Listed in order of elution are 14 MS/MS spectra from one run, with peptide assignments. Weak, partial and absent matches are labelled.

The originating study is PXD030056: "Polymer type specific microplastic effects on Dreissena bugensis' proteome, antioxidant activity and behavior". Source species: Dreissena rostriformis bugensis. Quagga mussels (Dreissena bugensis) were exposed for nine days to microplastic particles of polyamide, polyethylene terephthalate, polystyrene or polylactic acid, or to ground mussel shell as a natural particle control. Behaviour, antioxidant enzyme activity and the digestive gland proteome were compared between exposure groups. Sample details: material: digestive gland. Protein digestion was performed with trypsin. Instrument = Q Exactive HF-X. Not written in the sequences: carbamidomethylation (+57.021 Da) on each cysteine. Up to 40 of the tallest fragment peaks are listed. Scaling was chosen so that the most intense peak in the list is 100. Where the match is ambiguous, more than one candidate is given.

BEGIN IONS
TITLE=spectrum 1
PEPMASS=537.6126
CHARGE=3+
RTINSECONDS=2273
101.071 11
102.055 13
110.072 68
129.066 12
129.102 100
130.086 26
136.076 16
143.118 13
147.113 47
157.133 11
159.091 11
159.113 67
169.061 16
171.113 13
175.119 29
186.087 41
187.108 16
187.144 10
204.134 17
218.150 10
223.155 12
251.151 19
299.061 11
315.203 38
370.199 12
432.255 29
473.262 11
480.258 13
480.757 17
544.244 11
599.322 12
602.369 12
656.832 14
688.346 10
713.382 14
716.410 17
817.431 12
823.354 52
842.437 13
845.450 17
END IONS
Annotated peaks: none made
Ranking: not identified
Observed mass: 1609.816 Da

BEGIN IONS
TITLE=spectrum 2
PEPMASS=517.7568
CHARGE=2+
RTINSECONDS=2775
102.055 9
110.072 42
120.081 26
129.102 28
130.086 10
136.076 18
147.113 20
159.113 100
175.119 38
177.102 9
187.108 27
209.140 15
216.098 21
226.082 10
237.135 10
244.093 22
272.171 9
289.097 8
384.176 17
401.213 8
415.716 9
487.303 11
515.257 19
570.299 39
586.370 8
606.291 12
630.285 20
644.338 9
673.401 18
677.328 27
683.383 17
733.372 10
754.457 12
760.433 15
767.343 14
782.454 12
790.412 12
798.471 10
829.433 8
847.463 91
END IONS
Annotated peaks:
ion	m/z
y1-H2O	129.102
y6	677.328
b2	244.093
a2	216.098
y1	147.113
y7	790.412
y5	606.291
y1-NH3	130.086
b2-H2O	226.082
E immonium	102.055
Ranking:
1) NEIAGCIEK picked at isotope +1 0.99
Mods: only the fixed ones
Monoisotopic mass: 1032.4910 Da
Intensity explained: 21%
Bond coverage: 4 of 8
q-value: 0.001
Observed mass: 1033.499 Da (M+1 peak)
Residues whose order the peaks leave open: N1-E2, G5-E8

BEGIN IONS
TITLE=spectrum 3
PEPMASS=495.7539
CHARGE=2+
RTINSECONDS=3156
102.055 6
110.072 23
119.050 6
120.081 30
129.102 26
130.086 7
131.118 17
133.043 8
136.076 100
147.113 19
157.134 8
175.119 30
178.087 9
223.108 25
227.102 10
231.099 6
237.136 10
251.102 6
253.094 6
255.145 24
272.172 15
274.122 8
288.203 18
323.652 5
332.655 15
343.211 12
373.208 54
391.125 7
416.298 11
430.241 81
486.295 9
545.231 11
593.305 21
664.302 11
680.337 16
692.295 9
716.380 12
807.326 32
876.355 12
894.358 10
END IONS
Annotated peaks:
ion	m/z
y3	373.208
y1-H2O	129.102
y1	147.113
y6	716.380
y4	486.295
C(cam) immonium	133.043
b2	274.122
y1-NH3	130.086
E immonium	102.055
Ranking:
1) LCTEIPEK picked at isotope +1 0.35
2) LCTELPEK picked at isotope +1 0.35
Observed mass: 989.493 Da (M+1 peak)

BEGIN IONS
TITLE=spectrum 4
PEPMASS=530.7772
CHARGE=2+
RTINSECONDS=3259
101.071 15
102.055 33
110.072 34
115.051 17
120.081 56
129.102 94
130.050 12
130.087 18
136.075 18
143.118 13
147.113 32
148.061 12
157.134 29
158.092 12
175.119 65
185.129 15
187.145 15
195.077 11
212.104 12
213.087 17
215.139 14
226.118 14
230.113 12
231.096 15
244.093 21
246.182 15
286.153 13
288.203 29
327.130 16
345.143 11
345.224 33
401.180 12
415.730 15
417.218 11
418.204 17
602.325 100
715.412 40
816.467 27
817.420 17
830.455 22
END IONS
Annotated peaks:
ion	m/z
y5	602.325
y1	175.119
y6	715.412
E immonium	102.055
y7	816.467
b3	244.093
y3	418.204
b2	115.051
b4-H2O	327.130
y2-H2O	286.153
y1-NH3	158.092
y3-NH3	401.180
b4	345.143
Ranking:
1) GGETLALNER picked at isotope +1 0.99
Mods: none
Monoisotopic mass: 1058.5356 Da
Intensity explained: 39%
Bond coverage: 6 of 9
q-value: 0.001
Observed mass: 1059.540 Da (M+1 peak)
Residues whose order the peaks leave open: A6-L7, N8-E9

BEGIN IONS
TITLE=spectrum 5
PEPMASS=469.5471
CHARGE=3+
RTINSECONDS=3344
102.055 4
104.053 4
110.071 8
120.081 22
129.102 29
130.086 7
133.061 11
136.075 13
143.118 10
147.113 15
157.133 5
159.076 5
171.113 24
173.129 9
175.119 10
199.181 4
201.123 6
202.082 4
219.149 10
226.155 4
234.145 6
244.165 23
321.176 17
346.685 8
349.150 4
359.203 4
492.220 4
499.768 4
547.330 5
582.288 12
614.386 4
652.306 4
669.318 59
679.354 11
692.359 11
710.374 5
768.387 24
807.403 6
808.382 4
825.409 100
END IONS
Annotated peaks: none made
Ranking: not identified
Observed mass: 1405.619 Da

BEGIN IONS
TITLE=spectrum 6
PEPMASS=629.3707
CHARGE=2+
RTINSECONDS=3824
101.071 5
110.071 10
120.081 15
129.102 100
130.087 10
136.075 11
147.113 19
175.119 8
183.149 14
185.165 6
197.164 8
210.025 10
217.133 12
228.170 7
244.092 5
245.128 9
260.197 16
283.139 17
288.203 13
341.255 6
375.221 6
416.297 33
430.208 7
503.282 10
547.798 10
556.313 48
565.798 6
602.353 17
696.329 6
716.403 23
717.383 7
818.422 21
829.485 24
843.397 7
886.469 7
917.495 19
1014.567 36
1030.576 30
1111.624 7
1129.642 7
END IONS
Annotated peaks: none made
Ranking: unidentified
Observed mass: 1256.727 Da

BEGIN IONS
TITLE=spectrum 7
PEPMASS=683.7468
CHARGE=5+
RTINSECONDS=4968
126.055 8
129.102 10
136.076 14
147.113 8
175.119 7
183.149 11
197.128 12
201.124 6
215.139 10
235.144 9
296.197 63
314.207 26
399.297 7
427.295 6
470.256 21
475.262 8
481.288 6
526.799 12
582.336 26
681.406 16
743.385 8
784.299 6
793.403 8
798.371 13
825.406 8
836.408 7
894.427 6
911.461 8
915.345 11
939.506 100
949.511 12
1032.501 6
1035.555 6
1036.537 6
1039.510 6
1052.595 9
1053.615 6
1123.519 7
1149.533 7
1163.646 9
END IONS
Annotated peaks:
ion	m/z
b5	582.336
b6	681.406
y1	175.119
y21(3+)	836.408
b4	481.288
Ranking:
1) RPLNTVVGAPIDVEKT(fo)DEPTQEQIDSLHER 0.10
2) RPLNTVVGAPIDVEKTDEPT(fo)QEQIDSLHER 0.10
3) RPLNTVVGAPIDVEKTDEPTQEQIDS(fo)LHER 0.10
Observed mass: 3413.698 Da

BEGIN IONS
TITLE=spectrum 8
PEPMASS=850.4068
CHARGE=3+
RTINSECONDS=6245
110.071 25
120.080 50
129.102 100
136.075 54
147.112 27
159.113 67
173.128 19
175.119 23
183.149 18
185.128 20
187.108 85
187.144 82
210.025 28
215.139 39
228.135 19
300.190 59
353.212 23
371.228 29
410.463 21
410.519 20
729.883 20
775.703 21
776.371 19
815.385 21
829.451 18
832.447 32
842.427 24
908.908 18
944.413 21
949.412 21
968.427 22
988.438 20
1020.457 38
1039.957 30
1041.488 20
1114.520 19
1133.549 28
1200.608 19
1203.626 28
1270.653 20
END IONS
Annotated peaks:
ion	m/z
y1-H2O	129.102
b2	187.108
a2	159.113
b3	300.190
Y immonium	136.075
F immonium	120.080
y10	1020.457
y19(2+)	1039.957
b4	371.228
y11	1133.549
y1	147.112
H immonium	110.071
b4-H2O	353.212
y9	949.412
int. LA	185.128
b10-NH3	1041.488
y17(2+)	908.908
Ranking:
1) SVLAVDFNPDGYHLATGSEDNQAK picked at isotope +1 0.90
Mods: none
Monoisotopic mass: 2547.1878 Da
Intensity explained: 55%
Bond coverage: 9 of 23
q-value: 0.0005
Observed mass: 2548.199 Da (M+1 peak)
Residues whose order the peaks leave open: S1-V2, D6-F7, N8-H13, T16-A23

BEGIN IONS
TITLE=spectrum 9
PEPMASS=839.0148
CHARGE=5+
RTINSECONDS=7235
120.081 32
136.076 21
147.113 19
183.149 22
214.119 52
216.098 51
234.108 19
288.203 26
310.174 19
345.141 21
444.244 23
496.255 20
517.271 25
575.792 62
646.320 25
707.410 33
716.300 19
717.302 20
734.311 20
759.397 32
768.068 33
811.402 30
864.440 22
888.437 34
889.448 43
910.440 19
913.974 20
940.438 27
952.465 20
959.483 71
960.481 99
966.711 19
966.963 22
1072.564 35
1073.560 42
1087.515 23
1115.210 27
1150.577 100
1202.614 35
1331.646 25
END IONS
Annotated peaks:
ion	m/z
b2	214.119
F immonium	120.081
y2	288.203
y16(2+)	864.440
Y immonium	136.076
y17(2+)	913.974
b3-NH3	310.174
Ranking:
1) VNLGAVFM(ox)PHGLGHFMGIDTHDVGGYPEGTERIPEPGLR picked at isotope +2 0.25
2) VNLGAVFMPHGLGHFM(ox)GIDTHDVGGYPEGTERIPEPGLR picked at isotope +2 0.20
Observed mass: 4190.038 Da (M+2 peak)

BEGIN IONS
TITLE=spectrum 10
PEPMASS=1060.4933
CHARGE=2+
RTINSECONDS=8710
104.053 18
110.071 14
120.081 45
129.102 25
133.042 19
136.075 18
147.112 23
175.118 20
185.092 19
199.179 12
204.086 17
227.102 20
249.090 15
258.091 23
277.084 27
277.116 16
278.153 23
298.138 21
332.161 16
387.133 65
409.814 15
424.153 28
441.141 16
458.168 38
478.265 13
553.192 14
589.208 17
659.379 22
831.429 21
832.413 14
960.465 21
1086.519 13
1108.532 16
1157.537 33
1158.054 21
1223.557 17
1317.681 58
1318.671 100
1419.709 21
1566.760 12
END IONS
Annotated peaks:
ion	m/z
y12	1318.671
F immonium	120.081
b3	424.153
b2	277.084
y13	1419.709
y1	175.118
M immonium	104.053
b10-CH4SO	1223.557
y10	1108.532
a2	249.090
y8	832.413
b4	553.192
y14	1566.760
Ranking:
1) M(ox)EFEFTPLFEGDGSQ(deam)LVR picked at isotope +1 0.45
2) M(ox)EFEFTPLFEGDGSQLVR picked at isotope +2 0.40
Observed mass: 2118.972 Da (M+1 peak)

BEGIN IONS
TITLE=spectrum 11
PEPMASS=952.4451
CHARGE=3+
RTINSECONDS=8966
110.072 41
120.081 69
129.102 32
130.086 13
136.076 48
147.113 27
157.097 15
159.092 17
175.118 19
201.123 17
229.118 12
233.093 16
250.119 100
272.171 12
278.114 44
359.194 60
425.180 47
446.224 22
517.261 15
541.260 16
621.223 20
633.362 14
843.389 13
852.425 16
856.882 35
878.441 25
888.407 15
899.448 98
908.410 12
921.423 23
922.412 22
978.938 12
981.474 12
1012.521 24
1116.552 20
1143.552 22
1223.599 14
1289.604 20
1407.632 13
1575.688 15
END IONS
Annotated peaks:
ion	m/z
a2	250.119
y9	899.448
F immonium	120.081
y3	359.194
Y immonium	136.076
b3	425.180
b2	278.114
H immonium	110.072
b15(2+)	856.882
y1-H2O	129.102
y1	147.113
y10	1012.521
y4	446.224
b16(2+)	922.412
y11	1143.552
y24(2+)	1289.604
int. EV-CO	201.123
int. PGVEAS	541.260
int. GV	157.097
b14	1575.688
y5	517.261
b12	1407.632
y1-NH3	130.086
b17(2+)	978.938
int. EV	229.118
Ranking:
1) NYFAEVEQVAFSPAHMIPGVEASPDK + a sodium ion in place of a proton (+21.982 Da) (site open) 0.40
Observed mass: 2854.313 Da

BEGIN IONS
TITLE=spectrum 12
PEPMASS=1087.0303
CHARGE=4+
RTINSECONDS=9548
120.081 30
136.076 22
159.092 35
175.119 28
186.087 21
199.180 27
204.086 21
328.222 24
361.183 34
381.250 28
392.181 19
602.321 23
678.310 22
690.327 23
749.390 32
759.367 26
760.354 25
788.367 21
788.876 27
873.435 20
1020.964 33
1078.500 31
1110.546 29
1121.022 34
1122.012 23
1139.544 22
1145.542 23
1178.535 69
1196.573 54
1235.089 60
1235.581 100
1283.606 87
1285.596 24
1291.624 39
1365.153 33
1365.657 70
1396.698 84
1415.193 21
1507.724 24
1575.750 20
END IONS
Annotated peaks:
ion	m/z
y10	1235.581
y23(2+)+i	1365.657
y20(2+)	1178.535
y21(2+)	1235.089
y22(2+)	1291.624
W immonium	159.092
y19(2+)	1121.022
y23(2+)	1365.153
y17(2+)	1020.964
F immonium	120.081
b4-H2O	381.250
y1	175.119
y13(2+)+i	788.876
a2	199.180
b3	328.222
b10	1145.542
Y immonium	136.076
y13(2+)	788.367
int. GQ	186.087
y13	1575.750
Ranking:
1) LLTALNECTEWGQVFILDSISNYTPKDDKEAQSICER picked at isotope +1 0.85
Mods: only the fixed ones
Monoisotopic mass: 4343.0726 Da
Intensity explained: 54%
Bond coverage: 11 of 36
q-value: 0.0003
Observed mass: 4344.092 Da (M+1 peak)
Residues whose order the peaks leave open: L1-T3, A4-E10, W11-V14, S19-I20, S21-T24, P25-D27, D28-E36

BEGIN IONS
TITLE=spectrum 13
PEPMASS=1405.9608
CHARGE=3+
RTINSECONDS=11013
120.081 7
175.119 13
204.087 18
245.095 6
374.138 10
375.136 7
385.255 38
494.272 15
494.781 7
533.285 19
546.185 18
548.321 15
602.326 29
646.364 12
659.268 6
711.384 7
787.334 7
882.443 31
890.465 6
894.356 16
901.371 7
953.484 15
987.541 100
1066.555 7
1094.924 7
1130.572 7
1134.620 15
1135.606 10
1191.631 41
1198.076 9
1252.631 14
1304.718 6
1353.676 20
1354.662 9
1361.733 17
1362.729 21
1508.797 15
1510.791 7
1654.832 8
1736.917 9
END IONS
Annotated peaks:
ion	m/z
y3	385.255
y7	882.443
y12	1353.676
y8	953.484
y4	548.321
y11	1252.631
y1	175.119
y15	1654.832
F immonium	120.081
y5	711.384
y9	1066.555
Ranking:
1) YPFPPACTSEDFEN(deam)M(ox)EADSVAALSTLTGELAGNYYPLR picked at isotope +2 0.55
2) YPFPPACTSEDFENM(ox)EADSVAALSTLTGELAGNYYPLR picked at isotope +3 0.20
Observed mass: 4214.861 Da (M+2 peak)

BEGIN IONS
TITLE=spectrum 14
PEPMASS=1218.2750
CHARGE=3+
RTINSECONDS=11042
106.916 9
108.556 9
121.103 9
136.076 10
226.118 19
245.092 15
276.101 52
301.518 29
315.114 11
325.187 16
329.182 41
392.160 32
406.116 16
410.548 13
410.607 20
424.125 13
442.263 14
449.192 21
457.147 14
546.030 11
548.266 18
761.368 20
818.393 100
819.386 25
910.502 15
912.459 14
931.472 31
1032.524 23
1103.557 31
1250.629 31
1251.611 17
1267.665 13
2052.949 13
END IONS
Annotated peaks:
ion	m/z
y7	818.393
b3	329.182
y8	931.472
y11	1250.629
y10	1103.557
y9	1032.524
y3	449.192
y6	761.368
int. PQ	226.118
y4	548.266
int. PQV	325.187
b4	442.263
Y immonium	136.076
Ranking:
1) TNLIINYLPQVYTDDEMYTLFATIGNVVNCR picked at isotope +2 0.85
Mods: only the fixed ones
Monoisotopic mass: 3649.7797 Da
Intensity explained: 52%
Bond coverage: 10 of 30
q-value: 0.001
Observed mass: 3651.803 Da (M+2 peak)
Residues whose order the peaks leave open: T1-L3, I5-L20, N26-V27, N29-R31